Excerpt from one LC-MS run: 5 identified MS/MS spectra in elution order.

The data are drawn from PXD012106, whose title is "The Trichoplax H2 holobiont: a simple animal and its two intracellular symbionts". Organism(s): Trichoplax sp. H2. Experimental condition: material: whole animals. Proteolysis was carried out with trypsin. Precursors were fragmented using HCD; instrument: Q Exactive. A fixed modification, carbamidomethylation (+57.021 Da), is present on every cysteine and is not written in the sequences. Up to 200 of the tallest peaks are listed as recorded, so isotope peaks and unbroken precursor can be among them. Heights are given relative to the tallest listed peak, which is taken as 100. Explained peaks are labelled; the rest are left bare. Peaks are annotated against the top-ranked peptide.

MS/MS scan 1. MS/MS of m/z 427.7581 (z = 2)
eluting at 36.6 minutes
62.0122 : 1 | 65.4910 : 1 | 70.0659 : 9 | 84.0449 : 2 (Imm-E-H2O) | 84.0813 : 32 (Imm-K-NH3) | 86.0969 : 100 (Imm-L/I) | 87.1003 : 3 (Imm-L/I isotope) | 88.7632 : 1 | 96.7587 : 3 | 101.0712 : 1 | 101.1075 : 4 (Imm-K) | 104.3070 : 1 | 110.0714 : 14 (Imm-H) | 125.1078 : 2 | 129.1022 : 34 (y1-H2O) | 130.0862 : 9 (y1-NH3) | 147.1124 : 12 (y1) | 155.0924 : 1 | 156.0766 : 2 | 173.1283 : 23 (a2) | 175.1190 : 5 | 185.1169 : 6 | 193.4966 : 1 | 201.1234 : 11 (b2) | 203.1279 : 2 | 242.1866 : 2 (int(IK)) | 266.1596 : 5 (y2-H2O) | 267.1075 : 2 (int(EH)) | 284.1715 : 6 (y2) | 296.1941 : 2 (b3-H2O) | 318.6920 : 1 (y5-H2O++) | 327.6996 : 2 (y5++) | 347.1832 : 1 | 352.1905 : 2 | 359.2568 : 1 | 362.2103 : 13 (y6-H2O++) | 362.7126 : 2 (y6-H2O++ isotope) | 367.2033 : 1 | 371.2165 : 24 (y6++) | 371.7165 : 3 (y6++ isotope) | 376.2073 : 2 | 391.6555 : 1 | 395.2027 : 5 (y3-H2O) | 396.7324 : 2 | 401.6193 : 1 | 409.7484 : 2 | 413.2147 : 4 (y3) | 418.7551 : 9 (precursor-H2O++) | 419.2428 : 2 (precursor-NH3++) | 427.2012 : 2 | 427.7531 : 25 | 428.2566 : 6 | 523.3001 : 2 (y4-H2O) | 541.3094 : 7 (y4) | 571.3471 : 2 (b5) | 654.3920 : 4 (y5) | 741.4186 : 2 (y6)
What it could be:
#1 LSIKEHK (high)
Formula: C38H67N11O11 | Monoisotopic mass: 853.5022 Da

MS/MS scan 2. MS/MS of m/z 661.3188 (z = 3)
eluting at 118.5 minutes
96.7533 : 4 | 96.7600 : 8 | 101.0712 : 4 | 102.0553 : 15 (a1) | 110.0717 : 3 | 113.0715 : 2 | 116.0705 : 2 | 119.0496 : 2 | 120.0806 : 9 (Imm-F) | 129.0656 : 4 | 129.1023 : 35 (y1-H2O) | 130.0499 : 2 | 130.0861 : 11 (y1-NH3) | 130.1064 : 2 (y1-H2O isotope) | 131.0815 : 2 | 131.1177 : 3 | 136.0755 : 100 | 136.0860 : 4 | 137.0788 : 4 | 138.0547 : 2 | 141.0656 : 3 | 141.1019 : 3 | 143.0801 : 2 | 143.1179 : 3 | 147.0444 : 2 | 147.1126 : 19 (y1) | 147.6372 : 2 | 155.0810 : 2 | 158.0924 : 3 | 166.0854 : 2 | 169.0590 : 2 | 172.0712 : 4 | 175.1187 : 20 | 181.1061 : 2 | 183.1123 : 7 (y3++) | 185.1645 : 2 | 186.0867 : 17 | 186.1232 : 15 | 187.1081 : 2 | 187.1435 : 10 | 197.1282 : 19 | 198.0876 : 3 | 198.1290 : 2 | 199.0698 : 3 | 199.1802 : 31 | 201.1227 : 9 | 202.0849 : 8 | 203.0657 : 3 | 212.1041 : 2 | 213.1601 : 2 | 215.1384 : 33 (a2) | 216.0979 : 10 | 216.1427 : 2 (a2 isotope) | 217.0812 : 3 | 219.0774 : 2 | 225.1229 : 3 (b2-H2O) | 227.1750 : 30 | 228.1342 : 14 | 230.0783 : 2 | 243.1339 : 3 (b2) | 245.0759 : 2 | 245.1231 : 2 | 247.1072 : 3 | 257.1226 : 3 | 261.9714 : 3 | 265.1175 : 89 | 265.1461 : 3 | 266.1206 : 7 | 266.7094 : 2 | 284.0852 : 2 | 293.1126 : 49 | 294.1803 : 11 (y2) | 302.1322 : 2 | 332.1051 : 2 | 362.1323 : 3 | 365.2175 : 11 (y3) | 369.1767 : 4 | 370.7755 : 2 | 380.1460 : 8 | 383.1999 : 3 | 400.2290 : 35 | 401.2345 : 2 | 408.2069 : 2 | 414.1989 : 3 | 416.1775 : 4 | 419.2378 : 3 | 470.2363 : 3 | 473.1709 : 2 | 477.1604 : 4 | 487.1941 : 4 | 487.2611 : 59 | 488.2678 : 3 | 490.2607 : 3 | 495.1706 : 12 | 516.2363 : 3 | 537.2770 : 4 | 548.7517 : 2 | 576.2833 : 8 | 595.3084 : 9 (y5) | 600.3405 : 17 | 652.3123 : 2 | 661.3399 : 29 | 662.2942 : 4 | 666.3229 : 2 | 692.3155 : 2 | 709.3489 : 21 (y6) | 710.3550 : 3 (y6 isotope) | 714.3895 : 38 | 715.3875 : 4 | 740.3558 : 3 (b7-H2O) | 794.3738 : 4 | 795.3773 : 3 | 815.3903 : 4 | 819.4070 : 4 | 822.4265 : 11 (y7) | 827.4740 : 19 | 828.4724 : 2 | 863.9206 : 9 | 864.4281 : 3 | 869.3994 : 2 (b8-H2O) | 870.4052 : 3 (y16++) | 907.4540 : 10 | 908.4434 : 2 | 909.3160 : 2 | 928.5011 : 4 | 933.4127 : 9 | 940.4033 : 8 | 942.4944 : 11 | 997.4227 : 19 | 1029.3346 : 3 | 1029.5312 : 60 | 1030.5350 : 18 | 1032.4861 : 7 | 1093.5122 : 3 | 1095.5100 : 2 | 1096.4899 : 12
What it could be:
#1 EIGKNTDEDGTINTEAFK (fairly high)
Formula: C83H132N22O34 | Monoisotopic mass: 1980.9276 Da
Apparently also in the isolation window: ILVGSDTM(ox)DTVR (2+, m/z 661.83): y1 175.1187, b2 227.1750, y4 490.2607, y8 940.4033, y9 997.4227, y10 1096.4899

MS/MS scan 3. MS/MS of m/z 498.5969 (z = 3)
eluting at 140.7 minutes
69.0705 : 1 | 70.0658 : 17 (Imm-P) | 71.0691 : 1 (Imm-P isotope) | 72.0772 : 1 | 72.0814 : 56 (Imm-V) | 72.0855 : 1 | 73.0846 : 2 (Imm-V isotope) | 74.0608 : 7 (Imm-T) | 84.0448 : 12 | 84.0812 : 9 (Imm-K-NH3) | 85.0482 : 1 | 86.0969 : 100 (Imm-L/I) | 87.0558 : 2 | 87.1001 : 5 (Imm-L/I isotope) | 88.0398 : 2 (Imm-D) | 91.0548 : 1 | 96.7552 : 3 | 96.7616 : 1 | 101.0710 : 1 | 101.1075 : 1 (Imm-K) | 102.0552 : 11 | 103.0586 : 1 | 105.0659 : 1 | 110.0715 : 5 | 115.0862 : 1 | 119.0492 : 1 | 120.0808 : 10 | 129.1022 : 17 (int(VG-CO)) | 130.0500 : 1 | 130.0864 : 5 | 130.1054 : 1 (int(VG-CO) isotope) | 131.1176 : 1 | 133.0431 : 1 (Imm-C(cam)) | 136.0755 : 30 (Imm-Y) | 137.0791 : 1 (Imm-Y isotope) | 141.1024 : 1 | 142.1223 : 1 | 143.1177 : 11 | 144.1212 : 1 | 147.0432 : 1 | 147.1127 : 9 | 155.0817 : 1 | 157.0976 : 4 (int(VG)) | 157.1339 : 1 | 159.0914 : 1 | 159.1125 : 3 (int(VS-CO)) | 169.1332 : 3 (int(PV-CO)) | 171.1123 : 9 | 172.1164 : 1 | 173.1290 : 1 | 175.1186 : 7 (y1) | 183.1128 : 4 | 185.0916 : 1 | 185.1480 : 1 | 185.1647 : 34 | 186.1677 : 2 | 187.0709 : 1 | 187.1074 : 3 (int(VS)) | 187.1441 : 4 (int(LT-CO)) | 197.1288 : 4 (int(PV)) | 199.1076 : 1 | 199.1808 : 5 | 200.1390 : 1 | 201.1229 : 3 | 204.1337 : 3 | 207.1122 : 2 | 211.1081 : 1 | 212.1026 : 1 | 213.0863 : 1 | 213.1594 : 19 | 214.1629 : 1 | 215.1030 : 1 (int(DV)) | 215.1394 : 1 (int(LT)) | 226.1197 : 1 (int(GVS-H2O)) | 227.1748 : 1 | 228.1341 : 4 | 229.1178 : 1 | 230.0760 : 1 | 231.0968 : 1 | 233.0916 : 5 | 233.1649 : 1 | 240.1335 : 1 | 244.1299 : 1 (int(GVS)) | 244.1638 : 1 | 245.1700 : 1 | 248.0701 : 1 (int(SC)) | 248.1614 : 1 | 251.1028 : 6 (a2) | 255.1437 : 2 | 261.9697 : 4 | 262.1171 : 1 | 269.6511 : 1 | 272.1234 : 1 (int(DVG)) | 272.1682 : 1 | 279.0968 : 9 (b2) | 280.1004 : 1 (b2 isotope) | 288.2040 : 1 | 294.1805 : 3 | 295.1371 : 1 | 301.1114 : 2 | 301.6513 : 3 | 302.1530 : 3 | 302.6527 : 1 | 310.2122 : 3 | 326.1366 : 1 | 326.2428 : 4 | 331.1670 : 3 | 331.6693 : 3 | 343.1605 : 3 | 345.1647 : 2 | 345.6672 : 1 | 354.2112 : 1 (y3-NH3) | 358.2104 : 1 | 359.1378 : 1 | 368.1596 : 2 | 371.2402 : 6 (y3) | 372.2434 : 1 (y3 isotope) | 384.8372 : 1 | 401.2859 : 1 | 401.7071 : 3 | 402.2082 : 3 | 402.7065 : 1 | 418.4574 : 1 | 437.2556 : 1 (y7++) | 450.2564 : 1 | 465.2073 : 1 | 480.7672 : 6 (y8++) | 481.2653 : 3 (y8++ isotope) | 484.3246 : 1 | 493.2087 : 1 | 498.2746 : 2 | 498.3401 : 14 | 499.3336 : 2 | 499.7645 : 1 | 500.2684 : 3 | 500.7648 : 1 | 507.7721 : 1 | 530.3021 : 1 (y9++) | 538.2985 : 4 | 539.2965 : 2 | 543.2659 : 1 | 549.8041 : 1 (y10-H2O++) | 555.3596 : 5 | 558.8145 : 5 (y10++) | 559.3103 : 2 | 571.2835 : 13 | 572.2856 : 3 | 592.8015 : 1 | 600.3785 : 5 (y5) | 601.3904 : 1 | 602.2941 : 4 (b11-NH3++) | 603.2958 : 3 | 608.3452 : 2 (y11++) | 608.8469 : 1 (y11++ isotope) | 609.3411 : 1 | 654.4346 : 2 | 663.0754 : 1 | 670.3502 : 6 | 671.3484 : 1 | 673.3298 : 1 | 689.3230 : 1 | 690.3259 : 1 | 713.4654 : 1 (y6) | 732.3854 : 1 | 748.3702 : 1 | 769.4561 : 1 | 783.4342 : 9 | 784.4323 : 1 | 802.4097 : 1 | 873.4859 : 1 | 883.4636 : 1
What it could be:
#1 YDVGVSCLTKPVR (high)
Formula: C65H108N18O20S | Monoisotopic mass: 1492.7708 Da

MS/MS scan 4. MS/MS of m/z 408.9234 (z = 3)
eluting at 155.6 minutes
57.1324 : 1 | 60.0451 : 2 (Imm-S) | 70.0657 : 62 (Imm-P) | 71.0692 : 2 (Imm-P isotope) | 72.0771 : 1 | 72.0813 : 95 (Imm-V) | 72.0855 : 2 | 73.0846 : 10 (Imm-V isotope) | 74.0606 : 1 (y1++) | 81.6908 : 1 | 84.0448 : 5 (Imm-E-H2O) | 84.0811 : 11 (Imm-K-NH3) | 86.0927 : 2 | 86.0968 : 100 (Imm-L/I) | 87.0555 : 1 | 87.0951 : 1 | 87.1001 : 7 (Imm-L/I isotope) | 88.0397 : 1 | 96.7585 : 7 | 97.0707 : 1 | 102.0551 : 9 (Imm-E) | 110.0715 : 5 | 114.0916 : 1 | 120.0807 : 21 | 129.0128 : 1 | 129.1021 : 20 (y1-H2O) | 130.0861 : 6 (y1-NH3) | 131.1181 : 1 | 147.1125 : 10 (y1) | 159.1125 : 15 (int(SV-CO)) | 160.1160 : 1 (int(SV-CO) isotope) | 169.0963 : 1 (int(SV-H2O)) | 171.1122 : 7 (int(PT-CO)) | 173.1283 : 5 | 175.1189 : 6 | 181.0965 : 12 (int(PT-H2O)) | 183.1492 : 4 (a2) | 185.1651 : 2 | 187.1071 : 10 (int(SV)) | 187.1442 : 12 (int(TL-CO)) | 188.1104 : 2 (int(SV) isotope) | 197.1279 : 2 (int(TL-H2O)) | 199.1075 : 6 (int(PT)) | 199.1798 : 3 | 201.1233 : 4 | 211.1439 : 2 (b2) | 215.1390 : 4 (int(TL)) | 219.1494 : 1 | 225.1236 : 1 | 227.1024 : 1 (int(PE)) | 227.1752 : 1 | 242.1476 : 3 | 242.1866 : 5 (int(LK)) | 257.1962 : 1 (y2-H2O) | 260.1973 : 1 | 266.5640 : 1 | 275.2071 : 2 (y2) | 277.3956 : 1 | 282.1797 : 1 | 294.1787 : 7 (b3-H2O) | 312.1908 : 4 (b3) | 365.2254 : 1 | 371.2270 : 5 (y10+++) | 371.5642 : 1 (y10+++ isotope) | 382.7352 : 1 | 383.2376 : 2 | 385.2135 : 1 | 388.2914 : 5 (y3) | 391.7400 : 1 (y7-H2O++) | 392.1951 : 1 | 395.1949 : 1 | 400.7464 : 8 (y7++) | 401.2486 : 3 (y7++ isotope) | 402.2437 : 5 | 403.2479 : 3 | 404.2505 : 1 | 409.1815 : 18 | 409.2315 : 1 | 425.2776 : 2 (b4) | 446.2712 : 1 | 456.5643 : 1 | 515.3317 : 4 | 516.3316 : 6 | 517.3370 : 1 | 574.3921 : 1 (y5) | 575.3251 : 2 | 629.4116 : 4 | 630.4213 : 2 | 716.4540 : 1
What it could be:
#1 LPTLPESVLKK (high)
Formula: C57H101N13O16 | Monoisotopic mass: 1223.7489 Da

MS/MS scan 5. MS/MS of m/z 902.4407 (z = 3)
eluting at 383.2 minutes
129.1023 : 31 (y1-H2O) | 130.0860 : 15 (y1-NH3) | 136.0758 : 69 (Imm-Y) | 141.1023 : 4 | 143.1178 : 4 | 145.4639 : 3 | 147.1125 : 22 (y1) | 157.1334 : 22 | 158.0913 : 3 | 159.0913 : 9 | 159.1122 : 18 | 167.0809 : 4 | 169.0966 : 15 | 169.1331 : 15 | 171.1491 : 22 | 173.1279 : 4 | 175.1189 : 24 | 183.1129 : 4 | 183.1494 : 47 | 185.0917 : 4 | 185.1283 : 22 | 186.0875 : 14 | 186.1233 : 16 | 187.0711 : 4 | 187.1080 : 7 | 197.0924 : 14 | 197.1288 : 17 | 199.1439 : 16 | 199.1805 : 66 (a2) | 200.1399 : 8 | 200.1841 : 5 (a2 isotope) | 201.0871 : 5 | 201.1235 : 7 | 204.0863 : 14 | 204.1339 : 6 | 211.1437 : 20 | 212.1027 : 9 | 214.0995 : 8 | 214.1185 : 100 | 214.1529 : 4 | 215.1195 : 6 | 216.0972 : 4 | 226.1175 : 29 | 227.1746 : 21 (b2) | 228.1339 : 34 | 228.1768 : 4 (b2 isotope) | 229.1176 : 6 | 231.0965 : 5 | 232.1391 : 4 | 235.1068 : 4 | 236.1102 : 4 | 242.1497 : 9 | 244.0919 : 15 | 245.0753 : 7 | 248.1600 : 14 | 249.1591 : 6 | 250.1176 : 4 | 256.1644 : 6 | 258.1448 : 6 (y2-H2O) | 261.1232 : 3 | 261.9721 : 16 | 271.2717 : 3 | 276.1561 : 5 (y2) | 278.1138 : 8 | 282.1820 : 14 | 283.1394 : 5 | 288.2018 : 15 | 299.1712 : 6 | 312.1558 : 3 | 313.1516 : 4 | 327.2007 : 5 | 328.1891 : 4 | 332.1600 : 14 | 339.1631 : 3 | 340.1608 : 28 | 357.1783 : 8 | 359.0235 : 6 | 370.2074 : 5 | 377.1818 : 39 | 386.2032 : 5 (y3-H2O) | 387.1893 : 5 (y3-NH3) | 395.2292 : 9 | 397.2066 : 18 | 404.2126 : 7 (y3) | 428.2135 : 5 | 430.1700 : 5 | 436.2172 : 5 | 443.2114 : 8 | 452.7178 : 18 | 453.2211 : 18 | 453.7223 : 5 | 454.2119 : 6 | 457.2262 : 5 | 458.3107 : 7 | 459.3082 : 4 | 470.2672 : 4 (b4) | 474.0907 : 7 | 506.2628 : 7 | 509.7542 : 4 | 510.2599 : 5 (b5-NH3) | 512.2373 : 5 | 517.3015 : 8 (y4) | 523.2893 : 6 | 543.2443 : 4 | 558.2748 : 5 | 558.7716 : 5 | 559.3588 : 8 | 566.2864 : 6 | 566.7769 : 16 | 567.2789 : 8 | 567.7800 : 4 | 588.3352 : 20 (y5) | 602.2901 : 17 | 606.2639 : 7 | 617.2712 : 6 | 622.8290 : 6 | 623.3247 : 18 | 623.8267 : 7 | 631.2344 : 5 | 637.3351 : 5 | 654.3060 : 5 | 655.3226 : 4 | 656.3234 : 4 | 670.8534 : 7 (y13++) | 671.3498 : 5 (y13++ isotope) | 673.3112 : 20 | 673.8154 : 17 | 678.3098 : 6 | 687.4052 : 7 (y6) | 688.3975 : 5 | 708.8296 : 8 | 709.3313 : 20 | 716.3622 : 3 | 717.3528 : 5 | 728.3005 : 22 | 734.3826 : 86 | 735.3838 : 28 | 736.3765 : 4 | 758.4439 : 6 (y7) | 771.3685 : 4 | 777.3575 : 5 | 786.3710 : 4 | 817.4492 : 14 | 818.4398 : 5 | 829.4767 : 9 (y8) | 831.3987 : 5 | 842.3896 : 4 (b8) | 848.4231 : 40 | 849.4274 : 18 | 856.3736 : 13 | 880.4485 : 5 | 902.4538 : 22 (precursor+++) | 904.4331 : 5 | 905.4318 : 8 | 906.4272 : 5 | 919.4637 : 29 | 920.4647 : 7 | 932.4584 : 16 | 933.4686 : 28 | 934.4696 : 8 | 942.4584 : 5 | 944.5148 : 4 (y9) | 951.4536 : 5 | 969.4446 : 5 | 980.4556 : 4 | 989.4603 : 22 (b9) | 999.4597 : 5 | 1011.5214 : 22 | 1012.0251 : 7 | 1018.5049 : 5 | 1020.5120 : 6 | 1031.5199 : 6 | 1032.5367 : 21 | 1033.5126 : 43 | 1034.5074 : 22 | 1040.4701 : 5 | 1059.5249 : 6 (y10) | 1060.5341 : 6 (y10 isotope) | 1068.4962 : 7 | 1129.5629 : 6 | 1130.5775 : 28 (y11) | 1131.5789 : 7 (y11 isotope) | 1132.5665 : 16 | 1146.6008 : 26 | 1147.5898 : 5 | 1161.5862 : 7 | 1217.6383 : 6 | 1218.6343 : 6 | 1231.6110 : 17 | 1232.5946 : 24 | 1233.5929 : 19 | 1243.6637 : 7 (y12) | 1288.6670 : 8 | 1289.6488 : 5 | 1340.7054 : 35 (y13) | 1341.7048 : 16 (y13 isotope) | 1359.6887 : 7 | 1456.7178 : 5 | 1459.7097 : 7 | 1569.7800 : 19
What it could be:
#1 LLDQGEGEFYNVPIADDAAVALQEK (fairly high)
Formula: C120H185N29O42 | Monoisotopic mass: 2704.3232 Da
Apparently also in the isolation window: VNYPQSNWDQLAAALNANPNQFTK (3+, m/z 902.10): b2 214.1185, y2 248.1600, b3 377.1818, y3 395.2292, y4 523.2893, b5 602.2901, y5 637.3351, y6 734.3826, y7 848.4231, y8 919.4637, y9 1033.5126, y12 1288.6670